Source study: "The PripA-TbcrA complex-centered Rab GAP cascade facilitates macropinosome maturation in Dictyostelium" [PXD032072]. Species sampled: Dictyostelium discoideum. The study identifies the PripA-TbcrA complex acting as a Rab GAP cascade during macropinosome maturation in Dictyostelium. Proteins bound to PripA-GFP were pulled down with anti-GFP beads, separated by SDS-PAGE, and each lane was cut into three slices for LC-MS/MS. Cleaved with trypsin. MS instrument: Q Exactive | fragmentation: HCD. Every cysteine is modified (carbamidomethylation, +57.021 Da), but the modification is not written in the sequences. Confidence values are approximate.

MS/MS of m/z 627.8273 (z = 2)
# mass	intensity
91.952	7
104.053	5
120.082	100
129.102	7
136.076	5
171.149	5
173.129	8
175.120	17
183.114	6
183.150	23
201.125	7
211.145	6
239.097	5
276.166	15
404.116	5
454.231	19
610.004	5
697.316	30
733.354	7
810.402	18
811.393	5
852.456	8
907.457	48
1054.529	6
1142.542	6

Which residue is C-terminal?
Residue: arginine (R).

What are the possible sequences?
ISFPIYEETR
Est. probability: 0.99

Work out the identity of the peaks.
imm(F) 120.082, imm(Y) 136.076, a2 173.129, y1 175.120, b2-H2O 183.114, internal PI-CO 183.150, b2 201.125, internal PI 211.145, y2 276.166, y7(2+) 454.231, y5 697.316, y6 810.402, y7 907.457, y8 1054.529

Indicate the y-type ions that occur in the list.
y1, y2, y5, y6, y7 and y8.

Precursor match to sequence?
Compared with the calculated m/z (627.8219), the error amounts to +8.6 ppm.

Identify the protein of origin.
Histone H4 (H4a, Q76NW2), residues 52 to 61.

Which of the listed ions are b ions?
b2.